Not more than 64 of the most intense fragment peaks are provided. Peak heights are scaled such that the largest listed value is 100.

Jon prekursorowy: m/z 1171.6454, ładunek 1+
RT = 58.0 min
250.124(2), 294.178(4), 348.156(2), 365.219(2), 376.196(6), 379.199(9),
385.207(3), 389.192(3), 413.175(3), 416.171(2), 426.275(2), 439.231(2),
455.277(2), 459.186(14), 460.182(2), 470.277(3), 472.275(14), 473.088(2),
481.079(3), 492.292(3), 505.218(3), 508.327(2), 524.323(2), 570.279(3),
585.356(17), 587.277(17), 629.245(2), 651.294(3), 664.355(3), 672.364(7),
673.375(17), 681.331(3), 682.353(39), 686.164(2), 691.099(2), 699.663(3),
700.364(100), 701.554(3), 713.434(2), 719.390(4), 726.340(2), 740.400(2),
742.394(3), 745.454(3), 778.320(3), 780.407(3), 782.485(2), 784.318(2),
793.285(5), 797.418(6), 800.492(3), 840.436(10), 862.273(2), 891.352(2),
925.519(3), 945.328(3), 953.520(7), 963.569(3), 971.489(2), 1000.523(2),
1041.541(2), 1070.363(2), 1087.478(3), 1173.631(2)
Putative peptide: [-17.0265]-QPYSKLPGVSL
Confidence in the match: very high
Calculated mass: 1170.6285 Da | Bond coverage: 7 of 10 | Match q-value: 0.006
Peak assignments:
m/z 472.275: y(5)
m/z 585.356: y(6)
m/z 713.434: y(7)
m/z 800.492: y(8)
m/z 963.569: y(9)
m/z 459.186: b(4)
m/z 587.277: b(5)
m/z 700.364: b(6)
m/z 797.418: b(7)
m/z 953.520: b(9)
m/z 782.485: y(8)-H2O
m/z 682.353: b(6)-H2O
m/z 780.407: b(7)-NH3
m/z 672.364: a(6)
m/z 925.519: a(9)
m/z 348.156: int. PYS
m/z 379.199: int. YSK
m/z 426.275: int. SKLP
m/z 460.182: b(4) isotope

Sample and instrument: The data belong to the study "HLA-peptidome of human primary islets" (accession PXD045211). The specimen is from Homo sapiens. The sample: material: pancreatic islets; clinical group: non-diabetic donor; treatment: none (untreated); extract: HLA class I-bound peptides (W6/32 immunoprecipitation). Note that the peptides were measured with no protease digestion. The measurements were made on timsTOF SCP.